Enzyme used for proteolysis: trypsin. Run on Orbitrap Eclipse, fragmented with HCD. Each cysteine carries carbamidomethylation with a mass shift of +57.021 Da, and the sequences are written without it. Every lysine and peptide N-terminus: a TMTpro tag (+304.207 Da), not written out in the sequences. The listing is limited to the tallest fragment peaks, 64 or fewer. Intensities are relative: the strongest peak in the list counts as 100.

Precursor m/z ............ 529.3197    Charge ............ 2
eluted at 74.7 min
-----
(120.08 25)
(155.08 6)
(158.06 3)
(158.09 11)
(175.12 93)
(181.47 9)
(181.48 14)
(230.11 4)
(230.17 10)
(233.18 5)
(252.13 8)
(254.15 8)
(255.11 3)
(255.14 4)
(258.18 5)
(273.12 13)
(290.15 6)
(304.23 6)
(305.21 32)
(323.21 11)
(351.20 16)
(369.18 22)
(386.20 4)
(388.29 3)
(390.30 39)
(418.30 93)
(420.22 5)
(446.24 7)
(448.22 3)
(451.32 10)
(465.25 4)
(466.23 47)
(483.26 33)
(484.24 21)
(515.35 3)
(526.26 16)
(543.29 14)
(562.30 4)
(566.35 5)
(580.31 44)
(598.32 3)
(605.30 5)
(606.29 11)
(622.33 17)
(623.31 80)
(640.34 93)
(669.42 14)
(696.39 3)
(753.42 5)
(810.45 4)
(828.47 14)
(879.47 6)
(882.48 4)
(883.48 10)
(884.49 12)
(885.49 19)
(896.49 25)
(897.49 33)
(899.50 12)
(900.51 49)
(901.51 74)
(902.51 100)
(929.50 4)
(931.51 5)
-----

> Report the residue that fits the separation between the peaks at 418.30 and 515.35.
Observed 97.05, residue mass 97.05, matched to proline (P).

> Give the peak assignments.
y1	175.12
y2	290.15
y4	446.24
y5	543.29
y6	640.34
b1	418.30
b2	515.35
b4	669.42
y1-NH3	158.09
y2-NH3	273.12
y5-NH3	526.26
y6-H2O	622.33
y6-NH3	623.31
a1	390.30
int PPG	252.13
int PGV	254.15
int PPGV	351.20
int PGVD	369.18
int PPGVD	466.23
whole tag	305.21

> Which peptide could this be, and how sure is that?
LPPGVDR
Match confidence: confident, 99%

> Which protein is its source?
Dematin (DMTN, Q08495, Homo sapiens), residues 358 to 364; number of other genes with the same peptide: 1.